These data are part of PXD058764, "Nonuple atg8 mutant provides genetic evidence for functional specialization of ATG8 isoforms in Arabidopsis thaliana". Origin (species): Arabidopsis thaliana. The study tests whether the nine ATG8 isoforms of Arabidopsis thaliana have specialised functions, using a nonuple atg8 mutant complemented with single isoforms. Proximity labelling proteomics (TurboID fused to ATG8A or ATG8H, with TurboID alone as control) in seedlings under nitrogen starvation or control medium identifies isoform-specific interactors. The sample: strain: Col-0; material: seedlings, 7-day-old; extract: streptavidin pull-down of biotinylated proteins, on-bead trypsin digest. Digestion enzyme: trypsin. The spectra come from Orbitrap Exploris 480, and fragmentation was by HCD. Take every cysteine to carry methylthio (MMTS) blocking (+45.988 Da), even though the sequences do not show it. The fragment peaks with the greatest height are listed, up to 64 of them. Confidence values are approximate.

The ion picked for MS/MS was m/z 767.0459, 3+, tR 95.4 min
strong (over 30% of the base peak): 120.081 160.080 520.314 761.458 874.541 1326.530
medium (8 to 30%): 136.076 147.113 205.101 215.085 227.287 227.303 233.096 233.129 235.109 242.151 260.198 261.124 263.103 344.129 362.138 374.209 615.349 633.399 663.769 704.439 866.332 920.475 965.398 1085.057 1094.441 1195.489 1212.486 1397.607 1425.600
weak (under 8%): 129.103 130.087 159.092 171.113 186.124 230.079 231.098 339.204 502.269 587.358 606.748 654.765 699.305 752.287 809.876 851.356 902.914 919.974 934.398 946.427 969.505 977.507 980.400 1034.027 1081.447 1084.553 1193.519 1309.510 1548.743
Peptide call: MTEVN(deam)RSDYDNVIGALPYLK [probable, 95%]
PTMs: deamidation on N5; Calculated monoisotopic mass: 2298.1202 Da; Mass error: -1.9 ppm; Bonds covered: 14 of 19; Protein: Large ribosomal subunit protein bL35c (RPL35, Q8VZ55); Protein positions: 120-139
Labelled peaks:
147.11 y1
260.20 y2
520.31 y4
633.40 y5
704.44 y6
761.46 y7
874.54 y8
919.97 y16++
969.51 y17++
1034.03 y18++
1084.55 y19++
233.10 b2
362.14 b3
934.40 b8
1212.49 b10
606.75 b10++
1326.53 b11
663.77 b11++
1425.60 b12
129.10 y1-H2O
130.09 y1-NH3
215.09 b2-H2O
344.13 b3-H2O
1309.51 b11-NH3
654.77 b11-H2O++
205.10 a2
1397.61 a12
171.11 internal IG
230.08 internal DN
231.10 internal TE
233.13 internal PY-CO
242.15 internal IGA
261.12 internal PY
339.20 internal GALP
374.21 internal LPY
136.08 imm Y
920.48 y16++ isotope
1085.06 y19++ isotope